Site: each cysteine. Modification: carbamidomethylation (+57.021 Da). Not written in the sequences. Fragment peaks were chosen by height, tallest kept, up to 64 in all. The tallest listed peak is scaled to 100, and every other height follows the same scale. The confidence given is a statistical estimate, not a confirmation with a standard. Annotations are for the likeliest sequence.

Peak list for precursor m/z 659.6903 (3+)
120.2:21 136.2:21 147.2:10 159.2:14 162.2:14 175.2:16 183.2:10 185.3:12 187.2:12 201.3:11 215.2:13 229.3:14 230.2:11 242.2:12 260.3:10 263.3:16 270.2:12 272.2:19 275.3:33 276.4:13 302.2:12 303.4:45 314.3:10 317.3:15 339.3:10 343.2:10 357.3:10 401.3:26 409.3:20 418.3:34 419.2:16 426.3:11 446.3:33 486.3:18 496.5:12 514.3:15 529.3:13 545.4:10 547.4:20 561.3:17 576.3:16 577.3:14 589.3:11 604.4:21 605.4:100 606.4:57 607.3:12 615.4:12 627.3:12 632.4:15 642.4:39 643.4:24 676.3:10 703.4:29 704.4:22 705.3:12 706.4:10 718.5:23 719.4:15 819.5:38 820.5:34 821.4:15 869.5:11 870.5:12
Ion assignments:
y1 175.2
y2 272.2
y3 409.3
y5 605.4
y6 718.5
y7 819.5
b3 418.3
b4 604.4
b5 703.4
a2 275.3
a4 576.3
y5^2+ or b2 303.4
imm Y 136.2
imm W 159.2
Interpretation: [Delta:H(2)C(2)]-LYDWVLDNITIPVHPR (prob. 85%)
Mods: an acetaldehyde adduct on the N-terminus
Theoretical neutral mass: 1976.0520 Da
Intensity explained: 35%
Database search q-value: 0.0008

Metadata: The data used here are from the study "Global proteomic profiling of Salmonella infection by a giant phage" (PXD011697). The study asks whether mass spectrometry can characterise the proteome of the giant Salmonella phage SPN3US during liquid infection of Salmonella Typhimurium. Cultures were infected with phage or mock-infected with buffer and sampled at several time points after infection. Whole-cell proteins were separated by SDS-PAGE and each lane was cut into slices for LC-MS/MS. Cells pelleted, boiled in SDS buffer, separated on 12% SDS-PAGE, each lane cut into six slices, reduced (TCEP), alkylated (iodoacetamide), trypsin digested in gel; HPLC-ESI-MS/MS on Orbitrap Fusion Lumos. Sample details: organism: Salmonella enterica serovar Typhimurium; material: cells; medium: M9CA medium with glucose. Peptides were produced with trypsin as the protease. Spectrometer: Orbitrap Fusion Lumos. Fragment m/z values are accurate only to about 0.5.